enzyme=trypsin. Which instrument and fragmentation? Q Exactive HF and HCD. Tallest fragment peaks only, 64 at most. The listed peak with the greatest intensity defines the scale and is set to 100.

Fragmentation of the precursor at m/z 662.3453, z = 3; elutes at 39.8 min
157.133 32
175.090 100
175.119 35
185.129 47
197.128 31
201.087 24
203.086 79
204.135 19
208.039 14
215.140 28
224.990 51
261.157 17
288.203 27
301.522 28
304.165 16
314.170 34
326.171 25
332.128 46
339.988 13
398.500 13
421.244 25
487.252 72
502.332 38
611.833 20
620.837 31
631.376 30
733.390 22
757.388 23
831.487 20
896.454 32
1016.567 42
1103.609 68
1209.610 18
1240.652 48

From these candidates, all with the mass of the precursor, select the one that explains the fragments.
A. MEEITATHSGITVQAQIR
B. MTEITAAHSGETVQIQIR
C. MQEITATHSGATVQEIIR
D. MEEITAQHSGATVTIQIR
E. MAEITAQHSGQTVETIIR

Option E. Count the b and y ions that match: 2 for A, 2 for B, 2 for C, 2 for D and 11 for E.

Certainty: 99%
Ion assignments:
175.090: a2
175.119: y1
197.128: IT-H2O internal
201.087: AE internal
203.086: b2
215.140: IT internal
288.203: y2
314.170: AEI internal
332.128: b3
502.332: y4
611.833: y11-H2O²⁺
620.837: y11²⁺
631.376: y5
831.487: y7
1016.567: y9
1103.609: y10
1240.652: y11